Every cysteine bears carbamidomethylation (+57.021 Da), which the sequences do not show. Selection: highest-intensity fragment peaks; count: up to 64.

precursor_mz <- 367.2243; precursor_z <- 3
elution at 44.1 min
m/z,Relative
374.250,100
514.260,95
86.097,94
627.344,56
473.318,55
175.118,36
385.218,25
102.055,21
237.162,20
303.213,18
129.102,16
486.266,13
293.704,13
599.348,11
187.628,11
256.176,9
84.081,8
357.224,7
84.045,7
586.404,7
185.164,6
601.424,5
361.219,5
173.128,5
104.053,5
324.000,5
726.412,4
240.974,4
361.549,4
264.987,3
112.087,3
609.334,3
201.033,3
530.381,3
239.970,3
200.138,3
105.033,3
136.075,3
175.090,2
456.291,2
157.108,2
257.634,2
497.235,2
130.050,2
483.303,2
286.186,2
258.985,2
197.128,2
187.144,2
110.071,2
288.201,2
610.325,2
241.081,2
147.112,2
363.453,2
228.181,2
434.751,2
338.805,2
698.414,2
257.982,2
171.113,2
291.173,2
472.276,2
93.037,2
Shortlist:
1. RVEELVAKR (0.99)
PTMs: none | Molecular formula: C47H86N16O14 | Theoretical neutral mass: 1098.6509 Da | Precursor mass error: +0.1 ppm | Explained intensity: 87% | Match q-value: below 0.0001 | Neutral mass: 1098.651 Da | Residues whose order the peaks leave open: none
What each peak is: 374.250 (y3); 514.260 (b4); 86.097 (imm(L/I)); 627.344 (b5); 473.318 (y4); 175.118 (y1); 385.218 (b3); 102.055 (imm(E)); 237.162 (y4^2+); 303.213 (y2); 486.266 (a4); 293.704 (y5^2+); 599.348 (a5); 187.628 (y3^2+); 256.176 (b2); 84.081 (imm(K-NH3)); 357.224 (a3); 84.045 (imm(E-H2O)); 586.404 (y5); 361.219 (parent-H2O^3+); 726.412 (b6); 361.549 (parent-NH3^3+); 112.087 (imm(R-NH3)); 609.334 (b5-H2O); 200.138 (AK internal); 456.291 (y4-NH3); 157.108 (y1-H2O); 257.634 (b4^2+); 497.235 (b4-NH3); 286.186 (y2-NH3); 228.181 (a2); 698.414 (y6-NH3); 171.113 (VA internal); 472.276 (y8^2+)

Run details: Organisms in this study: Homo sapiens and Mus musculus. Enzyme: trypsin. Tandem mass spectra were obtained on Q Exactive.